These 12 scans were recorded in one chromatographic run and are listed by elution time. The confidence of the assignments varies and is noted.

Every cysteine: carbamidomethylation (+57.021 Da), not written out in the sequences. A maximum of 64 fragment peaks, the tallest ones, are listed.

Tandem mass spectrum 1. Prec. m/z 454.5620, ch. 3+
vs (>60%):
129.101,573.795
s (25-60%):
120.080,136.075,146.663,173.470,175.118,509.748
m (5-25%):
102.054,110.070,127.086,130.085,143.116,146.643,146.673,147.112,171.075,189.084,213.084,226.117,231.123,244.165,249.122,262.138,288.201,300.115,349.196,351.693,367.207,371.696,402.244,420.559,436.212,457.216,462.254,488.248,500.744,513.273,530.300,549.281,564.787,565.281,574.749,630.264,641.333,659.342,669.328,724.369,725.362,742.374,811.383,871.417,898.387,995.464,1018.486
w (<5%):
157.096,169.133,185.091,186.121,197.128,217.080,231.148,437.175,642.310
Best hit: TKHPSDFSSLDK, high, 99%
Bond coverage: 6 of 11
Assigned peaks:
m/z 110.070: immonium H
m/z 120.080: immonium F
m/z 129.101: y1-H2O
m/z 130.085: y1-NH3
m/z 147.112: y1
m/z 262.138: y2
m/z 349.196: b3-H2O
m/z 367.207: b3
m/z 462.254: y4
m/z 549.281: y5
m/z 811.383: y7
m/z 995.464: y9

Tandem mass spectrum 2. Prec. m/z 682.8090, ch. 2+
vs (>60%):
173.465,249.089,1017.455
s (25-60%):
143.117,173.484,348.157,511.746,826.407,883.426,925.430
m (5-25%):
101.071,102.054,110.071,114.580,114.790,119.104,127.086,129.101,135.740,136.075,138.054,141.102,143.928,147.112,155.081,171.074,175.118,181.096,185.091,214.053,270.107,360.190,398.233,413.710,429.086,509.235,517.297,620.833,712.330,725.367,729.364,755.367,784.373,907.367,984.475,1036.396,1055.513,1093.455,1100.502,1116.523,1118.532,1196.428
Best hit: TM(ox)VPCQDSPSVK, fairly high, 85%
Bond coverage: 4 of 11
Assigned peaks:
m/z 101.071: immonium Q
m/z 129.101: y1-H2O
m/z 147.112: y1
m/z 185.091: b2-CH4SO
m/z 249.089: b2
m/z 348.157: b3
m/z 509.235: y9(2+)
m/z 517.297: y5
m/z 1017.455: y9
m/z 1116.523: y10

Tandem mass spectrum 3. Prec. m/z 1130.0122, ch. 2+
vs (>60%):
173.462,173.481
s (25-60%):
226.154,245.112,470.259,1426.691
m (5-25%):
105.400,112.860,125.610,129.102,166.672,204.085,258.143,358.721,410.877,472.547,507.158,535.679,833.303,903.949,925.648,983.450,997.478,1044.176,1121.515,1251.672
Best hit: SGIESDEDPEAKTETAEPKPE, low, 60%
Assigned peaks:
m/z 245.112: y2
m/z 258.143: b3
m/z 470.259: y4
m/z 833.303: b8
m/z 983.450: y9-H2O
m/z 1426.691: y13

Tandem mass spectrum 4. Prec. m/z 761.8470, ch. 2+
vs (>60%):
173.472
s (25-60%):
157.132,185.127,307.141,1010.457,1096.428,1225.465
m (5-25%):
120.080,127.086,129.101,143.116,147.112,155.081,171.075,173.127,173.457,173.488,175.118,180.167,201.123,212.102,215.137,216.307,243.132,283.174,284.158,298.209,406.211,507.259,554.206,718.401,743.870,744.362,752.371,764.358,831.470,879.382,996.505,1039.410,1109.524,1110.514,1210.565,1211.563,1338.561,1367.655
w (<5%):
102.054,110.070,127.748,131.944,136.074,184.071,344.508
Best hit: ALLEGCDQETVCK, high, 99%
Bond coverage: 10 of 12
Assigned peaks:
m/z 102.054: immonium E
m/z 129.101: y1-H2O
m/z 147.112: y1
m/z 157.132: a2
m/z 185.127: b2
m/z 298.209: b3
m/z 307.141: y2
m/z 406.211: y3
m/z 507.259: y4
m/z 764.358: y6
m/z 879.382: y7
m/z 1039.410: y8
m/z 1096.428: y9
m/z 1225.465: y10
m/z 1338.561: y11

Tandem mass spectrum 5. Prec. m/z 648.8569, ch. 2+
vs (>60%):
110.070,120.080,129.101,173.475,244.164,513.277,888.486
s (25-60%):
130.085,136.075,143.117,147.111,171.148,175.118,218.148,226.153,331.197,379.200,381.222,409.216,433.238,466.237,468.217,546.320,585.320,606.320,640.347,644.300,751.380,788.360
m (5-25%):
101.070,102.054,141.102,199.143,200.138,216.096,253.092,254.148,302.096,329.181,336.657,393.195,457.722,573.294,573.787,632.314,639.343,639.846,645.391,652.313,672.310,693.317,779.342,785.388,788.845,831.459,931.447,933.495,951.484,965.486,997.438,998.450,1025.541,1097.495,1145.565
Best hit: GTLHGWVLSQAK, high, 99%
Bond coverage: 8 of 11
Assigned peaks:
m/z 101.070: immonium Q
m/z 110.070: immonium H
m/z 129.101: y1-H2O
m/z 130.085: y1-NH3
m/z 147.111: y1
m/z 200.138: y2-H2O
m/z 216.096: SQ internal
m/z 218.148: y2
m/z 244.164: a3
m/z 254.148: b3-H2O
m/z 329.181: y3-NH3
m/z 381.222: a4
m/z 409.216: b4
m/z 433.238: y4
m/z 466.237: b5
m/z 513.277: y9(2+)
m/z 546.320: y5
m/z 639.846: prec-H2O(2+)
m/z 640.347: prec-H2O(2+) 13C
m/z 645.391: y6
m/z 652.313: b6
m/z 751.380: b7
m/z 831.459: y7
m/z 888.486: y8
m/z 933.495: b9-H2O
m/z 1025.541: y9

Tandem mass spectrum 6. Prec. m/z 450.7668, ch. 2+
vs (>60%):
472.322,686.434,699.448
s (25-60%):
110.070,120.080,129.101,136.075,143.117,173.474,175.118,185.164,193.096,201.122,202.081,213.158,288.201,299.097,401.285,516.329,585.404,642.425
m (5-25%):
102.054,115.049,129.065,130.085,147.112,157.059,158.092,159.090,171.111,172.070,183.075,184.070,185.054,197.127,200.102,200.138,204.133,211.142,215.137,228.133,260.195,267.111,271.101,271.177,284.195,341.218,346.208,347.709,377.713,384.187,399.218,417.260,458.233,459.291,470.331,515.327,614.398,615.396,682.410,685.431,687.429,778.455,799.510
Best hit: SNGGLALLR, high, 99%
Bond coverage: 7 of 8
Assigned peaks:
m/z 158.092: y1-NH3
m/z 175.118: y1
m/z 184.070: b2-H2O
m/z 185.054: b2-NH3
m/z 202.081: b2
m/z 228.133: GGL internal
m/z 271.177: y2-NH3
m/z 288.201: y2
m/z 299.097: b4-NH3
m/z 401.285: y3
m/z 472.322: y4
m/z 585.404: y5
m/z 642.425: y6
m/z 699.448: y7

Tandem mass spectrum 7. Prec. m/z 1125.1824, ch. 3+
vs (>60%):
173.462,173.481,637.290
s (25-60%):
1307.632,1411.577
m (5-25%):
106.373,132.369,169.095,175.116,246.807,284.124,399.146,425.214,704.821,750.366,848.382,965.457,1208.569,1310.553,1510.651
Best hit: VTNMVVTHYYVPADDSAVTDDDSGAIPDYSR, fairly high, 90%
Bond coverage: 10 of 30
Assigned peaks:
m/z 169.095: PA internal
m/z 175.116: y1
m/z 284.124: PAD internal
m/z 399.146: PADD internal
m/z 425.214: y3
m/z 637.290: y5
m/z 750.366: y6
m/z 965.457: y9
m/z 1208.569: b10
m/z 1307.632: b11
m/z 1310.553: y12
m/z 1411.577: y13
m/z 1510.651: y14

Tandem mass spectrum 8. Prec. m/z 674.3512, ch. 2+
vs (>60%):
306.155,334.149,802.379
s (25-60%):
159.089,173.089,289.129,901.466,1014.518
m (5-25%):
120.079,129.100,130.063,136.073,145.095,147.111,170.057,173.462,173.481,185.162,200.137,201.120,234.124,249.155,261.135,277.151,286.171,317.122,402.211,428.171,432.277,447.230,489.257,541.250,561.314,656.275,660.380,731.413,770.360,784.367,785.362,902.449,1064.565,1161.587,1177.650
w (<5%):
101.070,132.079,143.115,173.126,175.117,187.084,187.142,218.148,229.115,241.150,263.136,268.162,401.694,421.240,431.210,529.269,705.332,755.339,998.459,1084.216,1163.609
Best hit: WFIVPSENLDK, high, 99%
Bond coverage: 7 of 10
Assigned peaks:
m/z 120.079: immonium F
m/z 129.100: y1-H2O
m/z 147.111: y1
m/z 159.089: immonium W
m/z 201.120: LD-CO internal
m/z 229.115: LD internal
m/z 306.155: a2
m/z 334.149: b2
m/z 401.694: y7(2+)
m/z 428.171: PSEN internal
m/z 447.230: b3
m/z 489.257: y4
m/z 541.250: PSENL internal
m/z 656.275: PSENLD internal
m/z 705.332: y6
m/z 784.367: y7-H2O
m/z 785.362: y7-NH3
m/z 802.379: y7
m/z 1014.518: y9
m/z 1161.587: y10

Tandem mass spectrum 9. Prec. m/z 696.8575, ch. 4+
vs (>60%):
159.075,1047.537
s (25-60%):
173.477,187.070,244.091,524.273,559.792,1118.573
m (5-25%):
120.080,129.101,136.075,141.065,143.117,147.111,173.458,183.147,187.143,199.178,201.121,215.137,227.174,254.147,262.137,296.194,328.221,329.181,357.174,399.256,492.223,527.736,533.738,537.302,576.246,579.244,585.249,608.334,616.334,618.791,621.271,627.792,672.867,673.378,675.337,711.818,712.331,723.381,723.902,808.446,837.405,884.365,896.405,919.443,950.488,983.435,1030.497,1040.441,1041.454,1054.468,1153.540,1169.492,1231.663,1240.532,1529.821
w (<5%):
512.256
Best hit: DAGLSDHLSGSEAVTLLAPLNDAFKDK, high, 99%
Bond coverage: 16 of 26
Assigned peaks:
m/z 120.080: immonium F
m/z 129.101: y1-H2O
m/z 147.111: y1
m/z 159.075: a2
m/z 187.070: b2
m/z 187.143: TL-CO internal
m/z 199.178: LL-CO internal
m/z 201.121: LS internal
m/z 215.137: TL internal
m/z 227.174: LL internal
m/z 244.091: b3
m/z 262.137: y2
m/z 328.221: TLL internal
m/z 329.181: a4
m/z 357.174: b4
m/z 399.256: TLLA internal
m/z 524.273: y9(2+)
m/z 537.302: y4
m/z 559.792: y10(2+)
m/z 576.246: b12-H2O(2+)
m/z 585.249: b12(2+)
m/z 608.334: y5
m/z 616.334: y11(2+)
m/z 672.867: y12(2+)
m/z 711.818: b15-H2O(2+)
m/z 808.446: y15(2+)
m/z 837.405: y7
m/z 896.405: b9
m/z 950.488: y8
m/z 1047.537: y9
m/z 1118.573: y10
m/z 1169.492: b12
m/z 1231.663: y11
m/z 1240.532: b13

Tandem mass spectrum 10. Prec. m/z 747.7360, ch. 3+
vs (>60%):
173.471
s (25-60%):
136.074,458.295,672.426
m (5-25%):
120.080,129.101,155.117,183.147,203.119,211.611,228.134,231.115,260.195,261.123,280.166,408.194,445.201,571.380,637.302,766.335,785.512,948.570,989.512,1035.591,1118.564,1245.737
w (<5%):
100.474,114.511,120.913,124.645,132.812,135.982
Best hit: VMPYFTQEPLSYLTLPTIK, high, 99%
Bond coverage: 8 of 18
Assigned peaks:
m/z 120.080: immonium F
m/z 129.101: y1-H2O
m/z 136.074: immonium Y
m/z 203.119: a2
m/z 231.115: b2
m/z 260.195: y2
m/z 261.123: PY internal
m/z 458.295: y4
m/z 571.380: y5
m/z 672.426: y6
m/z 766.335: PYFTQE internal
m/z 785.512: y7
m/z 948.570: y8
m/z 1245.737: y11

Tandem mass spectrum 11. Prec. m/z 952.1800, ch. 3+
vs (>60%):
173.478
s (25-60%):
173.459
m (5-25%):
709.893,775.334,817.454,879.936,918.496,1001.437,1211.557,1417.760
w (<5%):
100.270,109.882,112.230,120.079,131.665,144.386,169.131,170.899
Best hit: CPQFEIPEPLLIPVGFVTPIQFQGK, fairly high, 90%
Bond coverage: 6 of 24
Assigned peaks:
m/z 120.079: immonium F
m/z 775.334: b6
m/z 817.454: y7
m/z 918.496: y8
m/z 1001.437: b8
m/z 1211.557: b10
m/z 1417.760: y13

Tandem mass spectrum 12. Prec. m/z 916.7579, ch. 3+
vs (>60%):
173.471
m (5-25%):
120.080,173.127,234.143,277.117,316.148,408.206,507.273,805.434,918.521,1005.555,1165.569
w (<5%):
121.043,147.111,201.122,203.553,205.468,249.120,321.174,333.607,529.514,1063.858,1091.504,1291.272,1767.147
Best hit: TVDLSDDDFLGEFECSLGQIVSSSK, fairly high, 90%
Bond coverage: 11 of 24
Assigned peaks:
m/z 120.080: immonium F
m/z 147.111: y1
m/z 173.127: a2
m/z 201.122: b2
m/z 234.143: y2
m/z 249.120: EF-CO internal
m/z 277.117: EF internal
m/z 316.148: b3
m/z 321.174: y3
m/z 408.206: y4
m/z 507.273: y5
m/z 805.434: y8
m/z 918.521: y9
m/z 1005.555: y10
m/z 1165.569: y11

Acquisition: Material from Labeo rohita was analysed. Experimental condition: material: intestine tissue; treatment: vehicle (PBS injection); time: 48 hours post infection. Proteolysis: trypsin. The instrument was Orbitrap Fusion, and the fragmentation method was HCD.